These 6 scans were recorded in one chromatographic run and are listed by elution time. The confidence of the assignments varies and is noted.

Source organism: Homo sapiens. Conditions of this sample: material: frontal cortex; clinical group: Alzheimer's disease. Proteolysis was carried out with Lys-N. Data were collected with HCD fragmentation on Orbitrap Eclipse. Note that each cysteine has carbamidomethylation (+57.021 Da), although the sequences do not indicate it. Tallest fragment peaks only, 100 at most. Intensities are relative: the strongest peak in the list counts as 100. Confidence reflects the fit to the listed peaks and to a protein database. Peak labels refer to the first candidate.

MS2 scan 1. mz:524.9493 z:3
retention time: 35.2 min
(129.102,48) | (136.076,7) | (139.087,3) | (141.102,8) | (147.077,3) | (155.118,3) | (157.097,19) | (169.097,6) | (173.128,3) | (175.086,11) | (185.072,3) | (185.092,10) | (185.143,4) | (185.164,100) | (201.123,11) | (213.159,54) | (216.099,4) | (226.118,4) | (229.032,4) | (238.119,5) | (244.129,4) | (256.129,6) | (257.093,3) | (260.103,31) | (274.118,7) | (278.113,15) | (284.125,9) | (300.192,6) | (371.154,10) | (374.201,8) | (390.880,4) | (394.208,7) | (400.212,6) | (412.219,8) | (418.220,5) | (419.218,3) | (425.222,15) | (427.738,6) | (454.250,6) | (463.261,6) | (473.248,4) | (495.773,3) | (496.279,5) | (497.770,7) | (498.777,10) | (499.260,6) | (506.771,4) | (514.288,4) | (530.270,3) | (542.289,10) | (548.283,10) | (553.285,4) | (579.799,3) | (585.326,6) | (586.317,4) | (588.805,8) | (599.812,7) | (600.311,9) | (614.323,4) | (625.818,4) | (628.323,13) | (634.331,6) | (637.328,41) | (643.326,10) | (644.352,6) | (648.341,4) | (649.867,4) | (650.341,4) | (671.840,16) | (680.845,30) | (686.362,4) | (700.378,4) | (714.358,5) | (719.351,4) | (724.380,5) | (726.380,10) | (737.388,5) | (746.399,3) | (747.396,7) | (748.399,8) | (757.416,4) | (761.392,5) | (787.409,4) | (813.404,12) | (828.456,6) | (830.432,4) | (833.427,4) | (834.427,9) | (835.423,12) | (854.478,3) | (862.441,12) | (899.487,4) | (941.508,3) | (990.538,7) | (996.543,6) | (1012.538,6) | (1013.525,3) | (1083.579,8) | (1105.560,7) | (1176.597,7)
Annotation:
278.113	y(2)
548.283	y(5)
761.392	y(7)
862.441	y(8)
990.538	y(9)
495.773	y(9)++
1105.560	y(10)
553.285	y(10)++
1176.597	y(11)
588.805	y(11)++
637.328	y(12)++
425.222	y(12)+++
680.845	y(13)++
737.388	y(14)++
213.159	b(2)
300.192	b(3)
260.103	y(2)-H2O
579.799	y(11)-H2O++
628.323	y(12)-H2O++
671.840	y(13)-H2O++
185.164	a(2)
238.119	int. SPA-H2O
256.129	int. SPA
284.125	int. PAD
371.154	int. SPAD
412.219	int. PADK
473.248	int. KAAW[Oxidation]
Best hit: VLSPADKTNVKAAW[Oxidation]G
Probability correct: 0.75

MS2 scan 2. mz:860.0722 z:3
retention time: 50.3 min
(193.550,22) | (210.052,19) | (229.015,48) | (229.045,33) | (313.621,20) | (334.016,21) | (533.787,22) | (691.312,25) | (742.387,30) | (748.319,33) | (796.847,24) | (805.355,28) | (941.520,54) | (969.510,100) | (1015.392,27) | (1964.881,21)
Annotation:
1015.392	y(9)
805.355	y(15)++
742.387	b(6)
969.510	b(9)
533.787	b(10)++
748.319	y(14)-NH3++
796.847	y(15)-NH3++
941.520	a(9)
Best hit: KRLNDN[Deamidated]GGLPPVSVDTEESHDSNP
Probability correct: 0.55
Runners-up: KRLN[Deamidated]DNGGLPPVSVDTEESHDSNP - 0.05

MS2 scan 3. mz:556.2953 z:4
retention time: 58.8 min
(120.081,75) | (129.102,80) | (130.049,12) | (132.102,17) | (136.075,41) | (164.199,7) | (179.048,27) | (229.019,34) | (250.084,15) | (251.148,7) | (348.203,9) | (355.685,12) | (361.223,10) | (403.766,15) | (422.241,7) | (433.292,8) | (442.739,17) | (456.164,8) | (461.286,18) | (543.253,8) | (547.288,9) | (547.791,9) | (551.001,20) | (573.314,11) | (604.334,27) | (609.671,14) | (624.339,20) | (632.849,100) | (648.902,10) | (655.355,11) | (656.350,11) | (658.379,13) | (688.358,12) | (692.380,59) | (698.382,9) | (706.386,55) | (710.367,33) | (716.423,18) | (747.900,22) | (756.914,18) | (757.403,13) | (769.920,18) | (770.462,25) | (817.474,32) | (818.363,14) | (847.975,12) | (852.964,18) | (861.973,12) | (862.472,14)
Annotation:
179.048	y(1)
250.084	y(2)
710.367	y(6)
355.685	y(6)++
604.334	b(11)++
632.849	b(12)++
422.241	b(12)+++
706.386	b(13)++
756.914	b(14)++
861.973	b(16)++
658.379	b(18)+++
624.339	b(12)-NH3++
747.900	b(14)-H2O++
852.964	b(16)-H2O++
348.203	int. PLH
461.286	int. PLHI
120.081	imm F
862.472	b(16)++ M+1
Best hit: KRANPNARALN[Deamidated]GFTPLHIAC
Probability correct: 0.60
Runners-up: KRANPN[Deamidated]ARALNGFTPLHIAC - 0.15; KRAN[Deamidated]PNARALNGFTPLHIAC - 0.10

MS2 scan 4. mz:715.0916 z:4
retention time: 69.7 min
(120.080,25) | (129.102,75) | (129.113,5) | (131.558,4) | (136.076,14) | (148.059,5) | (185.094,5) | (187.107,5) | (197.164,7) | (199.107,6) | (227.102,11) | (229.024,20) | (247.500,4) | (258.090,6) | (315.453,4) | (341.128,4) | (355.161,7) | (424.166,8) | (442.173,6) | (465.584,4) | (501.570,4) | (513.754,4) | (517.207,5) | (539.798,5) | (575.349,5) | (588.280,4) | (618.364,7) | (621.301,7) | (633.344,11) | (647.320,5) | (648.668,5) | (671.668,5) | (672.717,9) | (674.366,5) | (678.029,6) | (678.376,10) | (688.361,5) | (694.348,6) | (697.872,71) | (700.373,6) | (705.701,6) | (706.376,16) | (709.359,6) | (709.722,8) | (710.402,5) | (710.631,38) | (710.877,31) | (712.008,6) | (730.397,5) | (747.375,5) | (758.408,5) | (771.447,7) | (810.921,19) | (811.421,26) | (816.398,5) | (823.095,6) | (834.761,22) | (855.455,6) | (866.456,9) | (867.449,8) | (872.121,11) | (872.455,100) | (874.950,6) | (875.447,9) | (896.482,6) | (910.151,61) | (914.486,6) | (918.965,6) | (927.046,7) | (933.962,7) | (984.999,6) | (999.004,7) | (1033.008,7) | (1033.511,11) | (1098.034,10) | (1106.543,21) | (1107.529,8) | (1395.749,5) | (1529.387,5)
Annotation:
187.107	y(2)
633.344	b(11)++
697.872	b(12)++
465.584	b(12)+++
810.921	b(14)++
874.950	b(15)++
1033.008	b(19)++
1106.543	b(20)++
1098.034	b(20)-NH3++
120.080	imm F
129.113	imm R
811.421	b(14)++ M+1
875.447	b(15)++ M+1
1033.511	b(19)++ M+1
Best hit: KPKPREPFDLGEPEQSN[Deamidated]GGFPCTTAP
Probability correct: 0.80
Runners-up: KPKPREPFDLGEPEQ[Deamidated]SNGGFPCTTAP - 0.05

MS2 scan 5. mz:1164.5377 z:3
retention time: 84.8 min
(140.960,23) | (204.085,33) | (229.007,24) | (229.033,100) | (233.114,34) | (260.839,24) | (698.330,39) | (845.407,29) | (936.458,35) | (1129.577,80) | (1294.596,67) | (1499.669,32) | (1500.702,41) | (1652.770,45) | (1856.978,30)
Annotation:
233.114	y(2)
1499.669	y(16)
936.458	b(9)
1294.596	b(13)
1652.770	b(17)
1500.702	b(34)++
Best hit: KLYQSAGGMPGGM[Oxidation]PGGFPGGGAPPSGGASSGPTIEEVD with an M+1 precursor
Probability correct: 0.50
Runners-up: KLYQSAGGMP[Oxidation]GGMPGGFPGGGAPPSGGASSGPTIEEVD with an M+1 precursor - 0.05

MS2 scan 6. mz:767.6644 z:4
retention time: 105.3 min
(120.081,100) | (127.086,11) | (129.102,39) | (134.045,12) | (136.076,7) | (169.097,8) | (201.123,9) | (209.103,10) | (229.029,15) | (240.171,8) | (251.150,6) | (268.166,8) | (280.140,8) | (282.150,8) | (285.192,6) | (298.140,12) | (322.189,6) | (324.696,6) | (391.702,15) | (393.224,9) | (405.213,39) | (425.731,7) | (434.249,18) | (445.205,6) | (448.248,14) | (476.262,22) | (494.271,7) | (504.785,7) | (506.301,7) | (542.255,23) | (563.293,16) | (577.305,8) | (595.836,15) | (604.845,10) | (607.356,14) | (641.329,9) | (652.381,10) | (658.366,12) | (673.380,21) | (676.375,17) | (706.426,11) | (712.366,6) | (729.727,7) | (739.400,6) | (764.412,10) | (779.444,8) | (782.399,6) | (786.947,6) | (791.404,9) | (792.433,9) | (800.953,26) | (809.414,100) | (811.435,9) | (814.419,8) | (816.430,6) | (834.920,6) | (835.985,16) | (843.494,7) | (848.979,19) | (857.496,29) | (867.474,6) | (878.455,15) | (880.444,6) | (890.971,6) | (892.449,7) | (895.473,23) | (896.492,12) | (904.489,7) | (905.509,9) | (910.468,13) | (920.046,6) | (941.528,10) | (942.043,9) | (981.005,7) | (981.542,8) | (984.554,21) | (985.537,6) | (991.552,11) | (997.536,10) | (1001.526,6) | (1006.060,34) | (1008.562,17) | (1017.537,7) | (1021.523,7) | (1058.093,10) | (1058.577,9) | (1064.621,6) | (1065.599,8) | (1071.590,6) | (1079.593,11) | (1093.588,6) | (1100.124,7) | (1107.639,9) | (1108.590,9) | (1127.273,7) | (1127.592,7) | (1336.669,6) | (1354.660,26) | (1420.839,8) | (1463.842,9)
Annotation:
134.045	y(1)
542.255	y(5)
641.329	y(6)
712.366	y(7)
809.414	y(8)
405.213	y(8)++
910.468	y(9)
1354.660	y(13)
981.005	y(19)++
285.192	b(2)
782.399	b(6)
391.702	b(6)++
895.473	b(7)
448.248	b(7)++
1008.562	b(8)
504.785	b(8)++
1107.639	b(9)
604.845	b(10)++
1463.842	b(13)
800.953	b(14)++
857.496	b(15)++
941.528	b(17)++
1006.060	b(18)++
1079.593	b(19)++
791.404	y(8)-H2O
892.449	y(9)-H2O
1336.669	y(13)-H2O
1021.523	y(20)-H2O++
268.166	b(2)-NH3
878.455	b(7)-NH3
991.552	b(8)-NH3
595.836	b(10)-H2O++
652.381	b(11)-H2O++
792.433	b(14)-NH3++
848.979	b(15)-NH3++
997.536	b(18)-NH3++
169.097	int. PA
201.123	int. LS
209.103	int. AH
251.150	int. HL
280.140	int. AAH
298.140	int. PAE
322.189	int. AHL
393.224	int. LAAH
445.205	int. PAEF
476.262	int. PAVHA
563.293	int. PAVHAS
120.081	imm F
Best hit: [Carbamyl]-KLLSHCLLVTLAAHLPAEFTPAVHASLD
Probability correct: 0.25
Runners-up: K[Carbamyl]LLSHCLLVTLAAHLPAEFTPAVHASLD - 0.05